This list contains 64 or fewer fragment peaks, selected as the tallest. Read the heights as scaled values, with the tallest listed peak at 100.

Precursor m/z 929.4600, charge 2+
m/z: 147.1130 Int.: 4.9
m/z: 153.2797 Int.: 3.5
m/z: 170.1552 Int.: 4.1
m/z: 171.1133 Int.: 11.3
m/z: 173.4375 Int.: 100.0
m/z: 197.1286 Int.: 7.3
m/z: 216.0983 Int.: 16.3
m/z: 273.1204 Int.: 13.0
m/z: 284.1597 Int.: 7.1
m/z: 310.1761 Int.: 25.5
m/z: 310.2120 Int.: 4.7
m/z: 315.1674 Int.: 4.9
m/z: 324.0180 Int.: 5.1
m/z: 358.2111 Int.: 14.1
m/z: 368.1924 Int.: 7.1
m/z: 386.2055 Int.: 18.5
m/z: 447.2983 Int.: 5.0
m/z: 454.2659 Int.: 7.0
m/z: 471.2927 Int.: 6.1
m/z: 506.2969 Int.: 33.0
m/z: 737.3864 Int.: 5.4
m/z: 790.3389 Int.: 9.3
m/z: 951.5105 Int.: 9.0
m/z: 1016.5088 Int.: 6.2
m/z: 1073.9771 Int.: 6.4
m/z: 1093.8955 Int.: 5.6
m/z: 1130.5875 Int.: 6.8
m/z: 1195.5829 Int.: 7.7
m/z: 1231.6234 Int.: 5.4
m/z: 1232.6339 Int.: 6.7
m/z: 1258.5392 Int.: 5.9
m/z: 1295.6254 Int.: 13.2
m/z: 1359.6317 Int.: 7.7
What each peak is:
- 147.1130: y1 +K
- 310.1761: y2 +Y
- 506.2969: y4 +PV
- 1359.6317: y11
- 171.1133: b2 +GI
- 315.1674: b4 +SG
- 386.2055: b5 +A
- 1295.6254: y11-CH4SO
- 368.1924: b5-H2O
- 358.2111: a5
- 216.0983: SGA internal
Peptide call: GISGALTNESM[+15.9949]M[+15.9949]KPVYK, probable
Molecular formula: C79H132N20O27S2
Error: +2.3 ppm
Intensity explained: 40%
Observed mass: 1856.905 Da

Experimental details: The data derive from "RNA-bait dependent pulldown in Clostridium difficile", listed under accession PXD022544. Species: Clostridioides difficile 630. Experimental condition: strain: 630; material: cell lysate; extract: RNA-bait pull-down eluate (streptavidin beads). Proteolysis was carried out with trypsin. Spectra from Orbitrap Fusion, fragmentation method HCD.